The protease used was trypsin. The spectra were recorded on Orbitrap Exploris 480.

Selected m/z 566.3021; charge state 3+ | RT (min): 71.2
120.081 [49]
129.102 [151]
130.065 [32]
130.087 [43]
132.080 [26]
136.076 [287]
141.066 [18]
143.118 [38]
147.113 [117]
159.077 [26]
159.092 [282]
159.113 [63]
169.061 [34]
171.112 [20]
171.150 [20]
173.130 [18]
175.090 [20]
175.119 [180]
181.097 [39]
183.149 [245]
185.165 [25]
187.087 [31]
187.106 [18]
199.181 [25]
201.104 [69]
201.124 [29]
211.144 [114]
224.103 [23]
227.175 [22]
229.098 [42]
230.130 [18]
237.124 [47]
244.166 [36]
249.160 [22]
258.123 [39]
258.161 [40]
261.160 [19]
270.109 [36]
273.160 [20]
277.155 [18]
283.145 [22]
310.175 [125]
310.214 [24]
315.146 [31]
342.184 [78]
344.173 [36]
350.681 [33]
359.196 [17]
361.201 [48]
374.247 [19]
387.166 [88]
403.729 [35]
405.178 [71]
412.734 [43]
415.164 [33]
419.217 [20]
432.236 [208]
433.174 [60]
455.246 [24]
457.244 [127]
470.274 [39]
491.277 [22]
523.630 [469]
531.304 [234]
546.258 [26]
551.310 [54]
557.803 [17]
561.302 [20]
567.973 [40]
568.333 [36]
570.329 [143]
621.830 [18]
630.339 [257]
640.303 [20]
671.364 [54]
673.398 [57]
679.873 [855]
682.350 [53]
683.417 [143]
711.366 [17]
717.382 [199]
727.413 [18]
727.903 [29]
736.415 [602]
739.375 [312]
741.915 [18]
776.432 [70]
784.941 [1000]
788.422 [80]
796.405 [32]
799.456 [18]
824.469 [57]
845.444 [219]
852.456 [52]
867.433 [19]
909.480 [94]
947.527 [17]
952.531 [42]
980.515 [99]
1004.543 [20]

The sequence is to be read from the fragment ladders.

The precursor has m/z 566.3021 and charge 3+, which gives a neutral mass of 1695.884 Da.

y ladder, starting at 19.018 for water plus a proton, read from the C-terminus:
y1 175.119: +156.101 = R
y2 361.201: +186.082 = W
y3 432.236: +71.035 = A
y4 531.304: +99.068 = V
y5 717.382: +186.078 = W
y6 788.422: +71.040 = A
y7 845.444: +57.022 = G
Between the last y ion and the whole peptide (MH+): 851.45 = an unread stretch

b ions: N-terminus first, starting mass one proton (1.007):
b 470.274: +469.267 = an unread stretch
b 682.350: +212.076 = a gap that may be D + P (this step gives no order)
b 739.375: +57.025 = G
b 852.456: +113.081 = L/I
b 909.480: +57.024 = G
b 980.515: +71.035 = A

What the steps support is {469.267}{212.076}GLGAWVAWR; they leave the rest open. I and L are not distinguished.

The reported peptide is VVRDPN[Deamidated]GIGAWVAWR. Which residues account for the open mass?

VVRD accounts for the 469.267 gap (calc. 469.265).
PN[Deamidated] accounts for the 212.076 gap (calc. 212.080).
Whole peptide: calculated 1695.885 Da, measured 1695.884.

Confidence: almost certain
Ion assignments: 175.119 is y1, 361.201 is y2, 432.236 is y3, 531.304 is y4, 717.382 is y5, 359.196 is y5(2+), 788.422 is y6, 845.444 is y7, 470.274 is b4, 682.350 is b6, 739.375 is b7, 852.456 is b8, 909.480 is b9, 455.246 is b9(2+), 980.515 is b10, 344.173 is y2-NH3, 350.681 is y5-NH3(2+), 171.150 is a2, 824.469 is a8, 270.109 is internal PN[Deamidated]G, 315.146 is internal GAW, 159.092 is imm(W)